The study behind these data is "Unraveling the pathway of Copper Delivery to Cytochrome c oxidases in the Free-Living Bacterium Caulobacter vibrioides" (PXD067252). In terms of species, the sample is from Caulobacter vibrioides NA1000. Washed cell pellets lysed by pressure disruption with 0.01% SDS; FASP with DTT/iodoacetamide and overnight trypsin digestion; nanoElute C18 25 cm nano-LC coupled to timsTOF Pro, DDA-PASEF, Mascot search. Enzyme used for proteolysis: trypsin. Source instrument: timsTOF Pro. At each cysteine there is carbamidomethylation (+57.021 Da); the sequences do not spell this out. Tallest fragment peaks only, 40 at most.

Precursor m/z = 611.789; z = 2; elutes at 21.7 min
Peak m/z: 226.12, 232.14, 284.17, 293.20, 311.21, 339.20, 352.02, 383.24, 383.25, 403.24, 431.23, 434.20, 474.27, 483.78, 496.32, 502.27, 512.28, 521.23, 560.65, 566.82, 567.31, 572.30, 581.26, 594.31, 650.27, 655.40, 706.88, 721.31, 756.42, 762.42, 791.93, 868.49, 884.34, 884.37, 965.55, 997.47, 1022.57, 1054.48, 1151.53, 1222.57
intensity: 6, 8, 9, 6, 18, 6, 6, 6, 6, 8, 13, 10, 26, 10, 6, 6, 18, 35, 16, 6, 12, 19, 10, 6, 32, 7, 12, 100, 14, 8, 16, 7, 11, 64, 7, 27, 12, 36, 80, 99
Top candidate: APGLYAESSN(+0.98)GR
Posterior probability: 0.95
PTMs: deamidation on N10
Chemical formula: C51H79N15O20
Monoisotopic mass: 1221.5626 Da
Explained intensity: 71%
Backbone bonds with an ion: 9 of 11
Protein: TonB-dependent receptor (CCNA_02048, A0A0H3C9P0)
Organism: Caulobacter vibrioides
Order not shown by the fragments: S9-N10, G11-R12
Ions assigned: 721.31 y7, 1222.57 prec, 1151.53 y11, 884.37 y8, 1054.48 y10, 521.23 y5, 650.27 y6, 997.47 y9, 474.27 a5, 311.21 a4, 431.23 int PGLY, 434.20 y4, 232.14 y2, 502.27 b5, 226.12 b3, 339.20 b4